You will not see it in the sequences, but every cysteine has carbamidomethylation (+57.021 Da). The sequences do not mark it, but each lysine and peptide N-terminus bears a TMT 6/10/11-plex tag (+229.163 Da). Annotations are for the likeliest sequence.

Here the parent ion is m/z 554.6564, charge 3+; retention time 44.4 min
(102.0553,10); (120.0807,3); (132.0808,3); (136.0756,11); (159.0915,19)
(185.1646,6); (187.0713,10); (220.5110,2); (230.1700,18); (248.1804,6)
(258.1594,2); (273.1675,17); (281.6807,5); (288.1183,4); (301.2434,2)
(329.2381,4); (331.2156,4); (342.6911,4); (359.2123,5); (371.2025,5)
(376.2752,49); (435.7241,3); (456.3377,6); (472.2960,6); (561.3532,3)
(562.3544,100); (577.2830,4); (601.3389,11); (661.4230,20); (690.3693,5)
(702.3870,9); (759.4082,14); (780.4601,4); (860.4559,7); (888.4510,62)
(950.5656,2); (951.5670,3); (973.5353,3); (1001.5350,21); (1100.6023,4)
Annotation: y(1) = 376.28 | y(2) = 562.35 | y(2)^2+ = 281.68 | y(3) = 661.42 | y(3)^2+ = 331.22 | b(1) = 359.21 | b(2) = 472.30 | b(3) = 601.34 | b(4) = 702.39 | b(5) = 759.41 | b(6) = 888.45 | b(7) = 1001.54 | b(8) = 1100.60 | y(2)-NH3^2+ = 273.17 | a(6) = 860.46 | a(7) = 973.54 | int(GE) = 187.07 | int(ETG) = 288.12 | imm(E) = 102.06 | imm(W) = 159.09 | whole tag = 230.17
Top hit: EIETGELVWK, 0.99
PTMs: only the fixed ones
Calculated monoisotopic mass: 1660.9442 Da
Backbone bonds with an ion: 9 of 9
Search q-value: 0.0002
From protein: Argininosuccinate lyase (argH, A0ABX6NEH3)
Neutral mass: 1660.947 Da

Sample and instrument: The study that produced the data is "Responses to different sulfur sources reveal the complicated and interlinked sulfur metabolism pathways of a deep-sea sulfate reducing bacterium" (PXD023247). The sample was obtained from Oceanidesulfovibrio marinus. Sample conditions: run type: fraction series; strain: CS1; material: cells. The enzyme used for digestion was trypsin. Acquired on Q Exactive Plus with HCD.